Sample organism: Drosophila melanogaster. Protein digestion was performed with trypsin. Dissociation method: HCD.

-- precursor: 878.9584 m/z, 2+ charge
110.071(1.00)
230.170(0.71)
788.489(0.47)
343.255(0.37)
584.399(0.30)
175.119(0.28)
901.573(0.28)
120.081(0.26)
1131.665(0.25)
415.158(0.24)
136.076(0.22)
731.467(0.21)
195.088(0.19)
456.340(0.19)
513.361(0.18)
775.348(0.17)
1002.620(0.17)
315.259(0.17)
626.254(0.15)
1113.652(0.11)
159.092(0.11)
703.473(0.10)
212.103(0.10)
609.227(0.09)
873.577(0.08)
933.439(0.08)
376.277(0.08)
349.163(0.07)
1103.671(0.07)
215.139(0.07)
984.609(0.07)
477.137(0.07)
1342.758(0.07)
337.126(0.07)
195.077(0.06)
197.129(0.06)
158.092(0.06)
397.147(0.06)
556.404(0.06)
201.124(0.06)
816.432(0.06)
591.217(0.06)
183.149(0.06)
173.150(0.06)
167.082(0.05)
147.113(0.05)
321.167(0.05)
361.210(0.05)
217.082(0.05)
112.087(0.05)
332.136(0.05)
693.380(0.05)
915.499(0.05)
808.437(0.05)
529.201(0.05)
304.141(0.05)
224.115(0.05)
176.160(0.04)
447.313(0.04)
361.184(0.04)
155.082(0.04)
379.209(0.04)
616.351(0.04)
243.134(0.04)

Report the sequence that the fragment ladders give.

Charge 2+ and m/z 878.9584 put the neutral mass of the precursor at 1755.902 Da.

y ladder (C-terminus first), start = water + proton (19.018):
y(n) 415.158: +396.140 = a gap (residues unknown)
y(n) 529.201: +114.043 = N
y(n) 626.254: +97.053 = P
Interval from the last y ion to the full peptide (MH+): 1130.66 = a gap (residues unknown)

The b ions, taken from the N-terminus, build up from a proton (1.007):
b1 343.255: +342.248 = L/I with the terminal +229.16
b2 456.340: +113.085 = L/I
b3 513.361: +57.021 = G
b4 584.399: +71.038 = A
b5 731.467: +147.068 = F
b6 788.489: +57.022 = G
b7 901.573: +113.084 = L/I
b8 1002.620: +101.047 = T
b9 1131.665: +129.045 = E
b11 1342.758: +211.093 = a gap (could be N + P, in either order)
Delta (MH+ - H2O - last b): 396.14 = a gap (residues unknown)

The steps fix (+229.16)-LLGAFGLTEPN<396.140>, where a mass stands for residues that they leave open. I and L are not distinguished.

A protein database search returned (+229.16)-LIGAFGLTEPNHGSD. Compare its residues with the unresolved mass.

HGSD accounts for the 396.140 gap (calc. 396.139).
Its calculated mass is 1755.899 Da, and the precursor gives 1755.902.

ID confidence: 99%
Peak labels: y4 415.16, y5 529.20, y6 626.25, b1 343.26, b2 456.34, b3 513.36, b4 584.40, b5 731.47, b6 788.49, b7 901.57, b8 1002.62, b9 1131.67, b11 1342.76, y4-H2O 397.15, y6-NH3 609.23, b8-H2O 984.61, b9-H2O 1113.65, a1 315.26, a4 556.40, a5 703.47, a7 873.58, a9 1103.67, int HG 195.09, int LT-H2O 197.13, int PN 212.10, int LT 215.14, int PNH 349.16, Imm-H 110.07, Imm-F 120.08, whole tag 230.17